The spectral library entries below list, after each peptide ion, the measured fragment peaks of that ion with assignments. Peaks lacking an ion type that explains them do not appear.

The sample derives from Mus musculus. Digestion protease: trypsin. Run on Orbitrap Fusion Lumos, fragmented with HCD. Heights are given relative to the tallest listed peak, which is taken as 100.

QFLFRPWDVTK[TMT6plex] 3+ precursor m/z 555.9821
120.0807 35 immonium F
230.1700 22 intact tag
233.1646 8 int. FL-CO
248.1391 20 a2
256.1443 8 int. PW-CO
258.1235 24 b2-H2O
259.1074 3 b2-NH3
261.1596 5 int. FL
276.1344 3 b2
284.1393 7 int. PW
304.1768 10 int. FR
371.2077 8 b3-H2O
372.1919 6 b3-NH3
376.2757 51 y1
399.1663 21 int. PWD
417.2609 13 int. LFR
459.3126 3 y2-H2O
477.3233 98 y2
487.7785 5 y6²⁺
536.7720 15 b8-H2O²⁺
549.9788 18 prec-H2O³⁺
565.8295 20 y7²⁺
576.3917 50 y3
630.3549 7 y8-H2O²⁺
639.3635 60 y8²⁺
675.3612 17 b5-NH3
691.4185 34 y4
695.9055 100 y9²⁺
769.4395 23 y10²⁺
877.4971 12 y5
958.5004 3 b7-NH3
974.5492 45 y6
1072.5345 11 b8-H2O
1073.5194 67 b8-NH3
Certainty: 99%

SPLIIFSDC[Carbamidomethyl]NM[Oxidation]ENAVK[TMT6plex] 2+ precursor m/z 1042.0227
120.0808 5 immonium F
157.0971 14 a2
183.1492 11 int. PL-CO
185.0920 27 b2
199.1805 8 int. LI-CO
211.1442 21 int. PL
227.1754 7 int. LI
230.1702 19 intact tag
233.1647 3 int. IF-CO
261.1599 2 int. IF
280.1658 19 b3-H2O
298.1763 100 b3
324.2284 14 int. PLI
376.2760 59 y1
383.2656 25 a4
393.2500 5 b4-H2O
411.2605 39 b4
437.3129 2 int. PLII
475.3445 24 y2
496.3499 5 a5
506.3341 2 b5-H2O
524.3446 9 b5
546.3817 20 y3
643.3984 3 y4-NH3
660.4244 25 y4
771.4557 6 y5-H2O
772.4421 2 y5-NH3
789.4665 17 y5
872.5037 12 y6-CH4SO
936.5023 3 y6
986.5463 9 y7-CH4SO
1050.5453 3 y7
1146.5775 19 y8-CH4SO
1210.5770 4 y8
1261.6039 14 y9-CH4SO
1325.6013 4 y9
1348.6360 32 y10-CH4SO
1412.6337 6 y10
1495.7030 35 y11-CH4SO
1559.7030 6 y11
1608.7875 18 y12-CH4SO
1672.7859 3 y12
1721.8682 2 y13-CH4SO
Certainty: 99%

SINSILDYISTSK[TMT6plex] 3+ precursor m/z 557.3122
136.0757 39 immonium Y
161.0921 5 int. ST-CO
173.1284 68 a2
174.0873 4 int. NS-CO
184.0716 6 int. NS-H2O
189.0869 4 int. ST
201.1233 20 b2
202.0822 9 int. NS
229.1183 5 int. LD
230.1701 16 intact tag
251.1026 8 int. DY-CO
279.0976 4 int. DY
297.1558 13 b3-H2O
298.1396 4 b3-NH3
315.1663 21 b3
317.1922 2 y4-H2O²⁺
342.2024 6 int. ILD
376.2757 35 y1
384.1877 16 b4-H2O
392.1816 7 int. LDY
402.1983 6 b4
428.2504 3 int. INSI
429.2343 3 int. SILD
445.2969 4 y2-H2O
463.3077 68 y2
479.2136 2 int. DYIS
487.2878 3 a5
497.2714 11 b5-H2O
515.2823 3 b5
546.3449 4 y3-H2O
564.3550 39 y3
633.3763 7 y4-H2O
651.3868 100 y4
743.3928 3 b7
764.4705 11 y5
927.5331 4 y6
1042.5588 6 y7
1155.6427 4 y8
Certainty: 99%

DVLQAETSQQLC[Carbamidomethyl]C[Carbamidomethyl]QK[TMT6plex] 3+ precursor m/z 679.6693
133.0430 12 immonium C(cam)
187.1076 51 a2
198.0872 4 int. SQ-H2O
200.1030 5 int. QA
201.0873 4 int. AE
214.1547 4 int. LQ-CO
215.1026 39 b2
216.0979 9 int. SQ
230.1701 29 intact tag
242.1498 26 int. LQ
257.1245 5 int. QQ
284.1240 3 int. AET-H2O
299.1351 3 int. TSQ-H2O
302.1347 5 int. AET
313.1873 6 int. LQA
317.1454 5 int. TSQ
321.0685 4 int. C[Carbamidomethyl]C[Carbamidomethyl]
328.1868 10 b3
329.1456 4 int. QAE
332.6862 6 y3²⁺
344.1563 6 int. SQQ
376.2758 68 y1
412.7019 5 y4²⁺
442.2299 4 int. LQAE
456.2463 6 b4
486.3241 4 y2-H2O
487.3078 21 y2-NH3
504.3342 46 y2
527.2822 9 b5
647.3367 9 y3-NH3
656.3256 4 b6
664.3644 85 y3
757.3741 4 b7
807.3679 10 y4-NH3
824.3948 100 y4
937.4778 47 y5
1048.5112 8 y6-NH3
1065.5370 15 y6
1176.5658 5 y7-NH3
1193.5941 4 y7
1280.6273 6 y8
Certainty: 99%

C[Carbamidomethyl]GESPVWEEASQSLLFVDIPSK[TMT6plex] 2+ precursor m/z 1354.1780
120.0806 2 immonium F
133.0429 2 a1
159.0914 5 immonium W
169.1333 6 int. PV-CO
185.0919 1 int. SP
197.1283 5 int. PV
199.0711 1 int. ES-H2O
201.1233 2 int. SL
216.0981 1 int. SQ
217.0815 2 int. ES
218.0591 5 b2
230.1699 12 intact tag
261.1596 2 int. LF
274.1031 1 int. GES
284.1603 3 int. SPV
314.2077 2 int. SLL
316.1292 4 int. WE
329.0916 1 b3-H2O
347.1018 9 b3
362.1710 3 int. FVD
376.2756 17 y1
383.2077 4 int. PVW
416.1235 5 b4-H2O
434.1339 6 b4
445.1718 5 int. WEE
463.3076 5 y2
475.2549 2 int. LFVD
512.2502 5 int. PVWE
513.1765 2 b5-H2O
516.2083 2 int. WEEA
531.1870 3 b5
542.3499 2 y3-H2O
560.3605 100 y3
602.2592 2 a6
612.2448 3 b6-H2O
630.2554 4 b6
641.2930 5 int. PVWEE
673.4443 34 y4
712.3303 4 int. PVWEEA
788.4713 18 y5
798.3231 2 b7-H2O
816.3348 3 b7
887.5398 12 y6
945.3768 2 b8
1034.6078 13 y7
1074.4232 1 b9
1147.6918 7 y8
1260.7738 3 y9
1347.8073 4 y10
1562.9004 2 y12
1563.9032 2 y12+i
Certainty: 99%

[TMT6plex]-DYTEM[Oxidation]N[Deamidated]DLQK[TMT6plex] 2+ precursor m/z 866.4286
230.1701 26 intact tag
317.2022 6 a1
345.1973 20 b1
376.2760 17 y1
480.2657 8 a2
487.3082 2 y2-NH3
504.3348 10 y2
508.2607 9 b2
581.3137 4 a3
591.2971 2 b3-H2O
609.3084 11 b3
617.4187 23 y3
710.3562 9 a4
720.3412 2 b4-H2O
732.4457 13 y4
738.3511 15 b4
821.3882 3 b5-CH4SO
834.4303 100 prec-CH4SO²⁺
847.4722 8 y5
857.4263 2 prec-H2O²⁺
930.5090 9 y6-CH4SO
936.4151 14 b6-CH4SO
1000.4125 1 b6
1051.4417 33 b7-CH4SO
1059.5521 6 y7-CH4SO
1115.4397 4 b7
1160.5990 7 y8-CH4SO
1164.5249 6 b8-CH4SO
1292.5846 7 b9-CH4SO
1323.6635 9 y9-CH4SO
Certainty: 99%